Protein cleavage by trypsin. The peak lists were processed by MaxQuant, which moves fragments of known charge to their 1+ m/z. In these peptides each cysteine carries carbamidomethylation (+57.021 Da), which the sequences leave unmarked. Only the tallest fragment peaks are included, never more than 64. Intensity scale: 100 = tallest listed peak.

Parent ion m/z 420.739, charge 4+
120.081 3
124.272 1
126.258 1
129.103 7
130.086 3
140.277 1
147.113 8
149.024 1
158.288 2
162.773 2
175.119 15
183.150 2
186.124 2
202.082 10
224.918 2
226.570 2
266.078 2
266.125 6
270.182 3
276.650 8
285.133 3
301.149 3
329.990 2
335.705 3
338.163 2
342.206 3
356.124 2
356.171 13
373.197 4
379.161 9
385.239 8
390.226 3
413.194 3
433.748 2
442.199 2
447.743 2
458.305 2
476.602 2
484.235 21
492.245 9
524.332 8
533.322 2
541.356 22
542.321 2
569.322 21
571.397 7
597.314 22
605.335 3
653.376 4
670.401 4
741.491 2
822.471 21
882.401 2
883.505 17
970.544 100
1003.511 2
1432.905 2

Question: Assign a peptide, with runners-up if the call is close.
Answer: AFHQLISNVEPLRR 99%

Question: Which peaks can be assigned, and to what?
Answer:
- Imm-F, 120.081
- y1, 175.119
- int. SN, 202.082
- int. HQ, 266.125
- int. FH, 285.133
- int. SNV, 301.149
- y5++, 335.705
- b3-H2O, 338.163
- b3, 356.171
- y6++, 385.239
- int. FHQ, 413.194
- y7-NH3++, 433.748
- b4, 484.235
- y4-NH3, 524.332
- y9-H2O++, 533.322
- y4, 541.356
- y9++, 542.321
- a5, 569.322
- b5, 597.314
- y5-NH3, 653.376
- y5, 670.401
- y7, 883.505
- y8, 970.544

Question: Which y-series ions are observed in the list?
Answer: y1, y4, y5, y6, y7, y8 and y9.

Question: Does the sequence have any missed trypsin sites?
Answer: 1 missed, following R13.

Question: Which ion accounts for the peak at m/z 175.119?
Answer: The ion y1 accounts for m/z 175.119: the last residue (R), charge 1+.

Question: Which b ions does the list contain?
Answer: b3, b4 and b5.